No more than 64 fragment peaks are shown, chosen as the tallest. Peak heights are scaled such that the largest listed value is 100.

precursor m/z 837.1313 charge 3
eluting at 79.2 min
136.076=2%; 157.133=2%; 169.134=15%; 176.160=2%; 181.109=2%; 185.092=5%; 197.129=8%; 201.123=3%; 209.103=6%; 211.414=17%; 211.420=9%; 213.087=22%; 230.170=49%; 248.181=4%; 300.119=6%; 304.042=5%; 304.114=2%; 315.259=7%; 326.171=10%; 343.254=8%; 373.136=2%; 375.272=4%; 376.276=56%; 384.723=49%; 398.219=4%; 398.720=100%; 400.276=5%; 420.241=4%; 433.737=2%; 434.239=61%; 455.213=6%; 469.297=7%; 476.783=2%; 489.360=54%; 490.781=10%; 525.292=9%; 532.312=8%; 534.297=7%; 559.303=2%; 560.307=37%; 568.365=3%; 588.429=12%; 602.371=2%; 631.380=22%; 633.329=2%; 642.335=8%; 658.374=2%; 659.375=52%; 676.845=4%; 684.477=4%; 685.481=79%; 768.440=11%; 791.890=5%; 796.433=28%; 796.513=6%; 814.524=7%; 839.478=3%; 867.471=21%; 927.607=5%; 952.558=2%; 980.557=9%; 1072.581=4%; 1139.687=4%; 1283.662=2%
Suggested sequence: [TMT6plex]-IGC[Carbamidomethyl]VHAISTDSPDLEPVLK[TMT6plex]
Chance of being right: 0.99
Modifications: a TMT 6/10/11-plex tag on the N-terminus, carbamidomethylation on C3 and a TMT 6/10/11-plex tag on K19; Molecular formula: C105[13C]8H187N25[15N]2O34S; Monoisotopic mass: 2508.3664 Da; Bond coverage: 16 of 18; Precursor neutral mass: 2508.372 Da; Order taken from the database: T9-D10, P12-D13
Interpreted peaks:
mz,ion
376.276,y(1)
489.360,y(2)
588.429,y(3)
685.481,y(4)
814.524,y(5)
927.607,y(6)
1139.687,y(8)
343.254,b(1)
400.276,b(2)
560.307,b(3)
659.375,b(4)
796.433,b(5)
398.720,b(5)^2
867.471,b(6)
434.239,b(6)^2
980.557,b(7)
490.781,b(7)^2
534.297,b(8)^2
1283.662,b(10)
642.335,b(10)^2
791.890,b(13)^2
796.513,y(5)-H2O
525.292,b(8)-H2O^2
633.329,b(10)-H2O^2
676.845,b(11)-H2O^2
315.259,a(1)
532.312,a(3)
631.380,a(4)
768.440,a(5)
839.478,a(6)
952.558,a(7)
169.134,int(PV-CO)
181.109,int(HA-CO)
185.092,int(SP)
197.129,int(PV)
201.123,int(IS)
209.103,int(HA)
213.087,int(PD)
300.119,int(DSP)
304.114,int(STD)
326.171,int(PDL)
455.213,int(PDLE)
230.170,intact tag

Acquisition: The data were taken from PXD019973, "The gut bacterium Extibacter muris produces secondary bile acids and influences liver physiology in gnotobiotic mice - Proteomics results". In terms of species, the sample is from Mus musculus. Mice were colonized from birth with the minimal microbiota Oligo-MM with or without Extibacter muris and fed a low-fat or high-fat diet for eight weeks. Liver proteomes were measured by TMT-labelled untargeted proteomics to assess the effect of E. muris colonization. Sample details: material: liver. enzyme=trypsin. The instrument used was Q Exactive HF.